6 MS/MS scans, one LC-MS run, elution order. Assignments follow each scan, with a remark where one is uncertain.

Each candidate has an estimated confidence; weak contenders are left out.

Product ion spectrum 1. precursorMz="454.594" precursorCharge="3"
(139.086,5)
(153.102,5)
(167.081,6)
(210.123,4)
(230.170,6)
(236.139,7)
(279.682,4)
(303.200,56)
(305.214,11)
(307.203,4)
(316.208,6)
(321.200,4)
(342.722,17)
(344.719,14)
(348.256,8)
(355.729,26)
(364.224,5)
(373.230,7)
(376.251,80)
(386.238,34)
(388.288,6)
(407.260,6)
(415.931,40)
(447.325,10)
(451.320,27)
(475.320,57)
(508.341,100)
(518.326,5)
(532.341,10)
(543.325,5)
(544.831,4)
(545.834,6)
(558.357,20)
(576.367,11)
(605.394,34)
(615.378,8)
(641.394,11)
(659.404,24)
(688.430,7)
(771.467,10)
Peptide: [TMTpro]-AVTT[Phospho]PGK[TMTpro]
Estimated probability: 0.98
Matched intensity: 65%
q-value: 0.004
Source protein: Nucleolin (NCL, P19338)
Residues: 103-109
Fragment annotation:
451.320 y1+ +K[TMTpro]
508.341 y2+ +G
605.394 y3+ +P
303.200 y3++
376.251 b1+ +[TMTpro]-A
475.320 b2+ +V
576.367 b3+ +T
688.430 y4-H3PO4+
344.719 y4-H3PO4++
558.357 b3-H2O+
659.404 b4-H3PO4+
348.256 a1+
447.325 a2+
305.214 cleaved tag

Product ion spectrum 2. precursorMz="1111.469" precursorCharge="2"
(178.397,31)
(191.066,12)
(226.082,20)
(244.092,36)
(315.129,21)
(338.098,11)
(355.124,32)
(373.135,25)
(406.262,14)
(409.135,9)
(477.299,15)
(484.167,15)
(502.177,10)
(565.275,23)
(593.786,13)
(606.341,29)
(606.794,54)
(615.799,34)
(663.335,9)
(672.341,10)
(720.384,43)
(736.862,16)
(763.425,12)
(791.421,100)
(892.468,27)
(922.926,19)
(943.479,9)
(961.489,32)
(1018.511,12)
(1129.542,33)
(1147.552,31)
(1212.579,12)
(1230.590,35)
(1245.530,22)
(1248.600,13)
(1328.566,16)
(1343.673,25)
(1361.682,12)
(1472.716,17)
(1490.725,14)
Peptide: [TMTpro]-TAENATS[Phospho]GETLEENEAGD
Estimated probability: 0.98
Matched intensity: 54%
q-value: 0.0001
Source protein: Proliferation-associated protein 2G4 (PA2G4, Q9UQ80)
Residues: 377-394
Fragment annotation:
191.066 y2+ +GD
406.262 b1+ +[TMTpro]-T
477.299 b2+ +A
606.341 b3+ +E
720.384 b4+ +N
791.421 b5+ +A
892.468 b6+ +T
1245.530 b9+ +S[Phospho]GE
244.092 y3-H2O+
373.135 y4-H2O+
961.489 b7-H3PO4+
1018.511 b8-H3PO4+
1147.552 b9-H3PO4+
1248.600 b10-H3PO4+
1328.566 b10-H2O+
1361.682 b11-H3PO4+
1490.725 b12-H3PO4+
763.425 a5+
315.129 internal AEN
502.177 internal EENE

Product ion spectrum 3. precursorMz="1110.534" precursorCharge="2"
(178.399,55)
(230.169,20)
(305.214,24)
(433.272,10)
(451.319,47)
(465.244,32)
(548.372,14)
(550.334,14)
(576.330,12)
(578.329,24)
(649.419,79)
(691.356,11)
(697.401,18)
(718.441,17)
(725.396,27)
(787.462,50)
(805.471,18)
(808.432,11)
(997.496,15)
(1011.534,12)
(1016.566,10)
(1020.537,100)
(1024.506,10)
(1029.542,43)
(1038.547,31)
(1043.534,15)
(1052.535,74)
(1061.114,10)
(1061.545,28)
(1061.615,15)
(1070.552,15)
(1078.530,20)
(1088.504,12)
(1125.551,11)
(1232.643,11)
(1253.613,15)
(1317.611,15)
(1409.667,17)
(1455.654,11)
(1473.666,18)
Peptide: [TMTpro]-C[Carbamidomethyl]IFM[Oxidation]SETQSS[Phospho]PTK[TMTpro]
Estimated probability: 0.98
Matched intensity: 44%
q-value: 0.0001
Source protein: E3 SUMO-protein ligase PIAS2 (PIAS2, O75928)
Residues: 490-502
Fragment annotation:
451.319 y1+ +K[TMTpro]
649.419 y3+ +PT
465.244 b1+ +[TMTpro]-C[Carbamidomethyl]
578.329 b2+ +I
725.396 b3+ +F
1088.504 b6+ +M[Oxidation]SE
1317.611 b8+ +TQ
718.441 y4-H3PO4+
805.471 y5-H3PO4+
808.432 b4-CH4SO+
1024.506 b6-CH4SO+
1125.551 b7-CH4SO+
1253.613 b8-CH4SO+
1473.666 b10-H3PO4+
550.334 a2+
697.401 a3+
1061.545 precursor-H3PO4++
1078.530 precursor-CH4SO++
305.214 cleaved tag

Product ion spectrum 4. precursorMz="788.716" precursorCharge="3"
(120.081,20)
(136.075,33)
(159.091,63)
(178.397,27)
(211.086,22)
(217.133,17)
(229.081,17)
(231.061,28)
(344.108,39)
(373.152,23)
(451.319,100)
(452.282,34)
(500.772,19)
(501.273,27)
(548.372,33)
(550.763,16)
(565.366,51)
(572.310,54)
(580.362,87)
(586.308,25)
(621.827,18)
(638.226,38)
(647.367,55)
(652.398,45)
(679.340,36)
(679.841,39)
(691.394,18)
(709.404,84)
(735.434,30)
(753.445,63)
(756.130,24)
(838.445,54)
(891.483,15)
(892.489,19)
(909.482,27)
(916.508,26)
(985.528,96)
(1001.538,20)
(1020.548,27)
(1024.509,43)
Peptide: [TMTpro]-FISTYS[Phospho]WADAEEEK[TMTpro]
Estimated probability: 0.99
Matched intensity: 59%
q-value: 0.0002
Source protein: Inositol 1,4,5-triphosphate receptor associated 2 (IRAG2, Q12912)
Residues: 422-435
Fragment annotation:
451.319 y1+ +K[TMTpro]
580.362 y2+ +E
709.404 y3+ +E
838.445 y4+ +E
909.482 y5+ +A
1024.509 y6+ +D
452.282 b1+ +[TMTpro]-F
565.366 b2+ +I
652.398 b3+ +S
753.445 b4+ +T
916.508 b5+ +Y
691.394 y3-H2O+
735.434 b4-H2O+
985.528 b6-H3PO4+
373.152 internal WAD
120.081 Imm-F
136.075 Imm-Y
159.091 Imm-W

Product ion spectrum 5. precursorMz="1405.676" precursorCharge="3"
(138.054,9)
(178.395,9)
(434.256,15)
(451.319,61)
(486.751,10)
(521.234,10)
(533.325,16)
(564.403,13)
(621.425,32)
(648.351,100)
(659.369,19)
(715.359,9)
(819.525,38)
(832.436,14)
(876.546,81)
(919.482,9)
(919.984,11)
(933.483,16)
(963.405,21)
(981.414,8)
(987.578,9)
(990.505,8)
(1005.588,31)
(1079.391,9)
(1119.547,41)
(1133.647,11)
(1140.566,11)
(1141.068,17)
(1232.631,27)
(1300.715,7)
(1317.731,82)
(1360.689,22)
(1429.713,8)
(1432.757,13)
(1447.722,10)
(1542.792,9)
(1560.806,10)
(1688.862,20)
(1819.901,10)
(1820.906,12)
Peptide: [TMTpro]-EVDPSTGELQSLQMPESEGPS[Phospho]SLDPSQEGPTGLK[TMTpro]
Estimated probability: 0.35
Next best: [TMTpro]-EVDPSTGELQSLQMPES[Phospho]EGPSSLDPSQEGPTGLK[TMTpro] [0.35]; [TMTpro]-EVDPSTGELQSLQMPESEGPSS[Phospho]LDPSQEGPTGLK[TMTpro] [0.30]
Source protein: Sequestosome-1 (SQSTM1, Q13501)
Residues: 345-378
Fragment annotation for the first candidate:
451.319 y1+ +K[TMTpro]
564.403 y2+ +L
621.425 y3+ +G
819.525 y5+ +PT
876.546 y6+ +G
1005.588 y7+ +E
1133.647 y8+ +Q
1317.731 y10+ +PS
659.369 y10++
1432.757 y11+ +D
434.256 b1+ +[TMTpro]-E
533.325 b2+ +V
648.351 b3+ +D
832.436 b5+ +PS
933.483 b6+ +T
990.505 b7+ +G
1119.547 b8+ +E
1232.631 b9+ +L
1360.689 b10+ +Q
1447.722 b11+ +S
1560.806 b12+ +L
1688.862 b13+ +Q
1819.901 b14+ +M
987.578 y7-H2O+
1300.715 y10-NH3+
1429.713 b11-H2O+
1542.792 b12-H2O+
1820.906 b14+ 13C

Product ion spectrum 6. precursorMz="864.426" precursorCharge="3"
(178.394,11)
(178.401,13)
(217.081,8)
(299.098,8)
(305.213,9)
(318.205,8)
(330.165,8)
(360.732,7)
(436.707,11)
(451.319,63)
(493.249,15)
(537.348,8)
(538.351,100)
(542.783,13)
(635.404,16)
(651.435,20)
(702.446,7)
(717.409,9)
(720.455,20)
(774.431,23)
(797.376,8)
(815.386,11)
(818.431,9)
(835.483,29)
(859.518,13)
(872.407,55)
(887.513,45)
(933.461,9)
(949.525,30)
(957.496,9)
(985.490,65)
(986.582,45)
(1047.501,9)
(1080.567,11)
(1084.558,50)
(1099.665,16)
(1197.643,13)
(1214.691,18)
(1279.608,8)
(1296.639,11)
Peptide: [TMTpro]-S[Phospho]LTEGLVLDTMNDS[Phospho]LSK[TMTpro]
Estimated probability: 0.90
Next best: [TMTpro]-SLT[Phospho]EGLVLDTMNDS[Phospho]LSK[TMTpro] [0.05]
Matched intensity: 84%
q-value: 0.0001
Source protein: Forkhead box protein M1 (FOXM1, Q08050)
Residues: 717-733
Fragment annotation for the first candidate:
451.319 y1+ +K[TMTpro]
538.351 y2+ +S
651.435 y3+ +L
818.431 y4+ +S[Phospho]
933.461 y5+ +D
1047.501 y6+ +N
815.386 b4+
872.407 b5+ +G
985.490 b6+ +L
1084.558 b7+ +V
1197.643 b8+ +L
720.455 y4-H3PO4+
360.732 y4-H3PO4++
835.483 y5-H3PO4+
949.525 y6-H3PO4+
1080.567 y7-H3PO4+
1296.639 y9-H3PO4+
717.409 b4-H3PO4+
797.376 b4-H2O+
774.431 b5-H3PO4+
887.513 b6-H3PO4+
986.582 b7-H3PO4+
1099.665 b8-H3PO4+
1214.691 b9-H3PO4+
957.496 a6+
217.081 internal DT
330.165 internal LDT
305.213 cleaved tag

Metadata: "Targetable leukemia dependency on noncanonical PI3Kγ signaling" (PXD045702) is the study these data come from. In terms of species, the sample is from Homo sapiens. The sample: extract: phosphopeptide enrichment (Fe-NTA). Protease: trypsin. The spectra come from Orbitrap Fusion Lumos, and fragmentation was by HCD.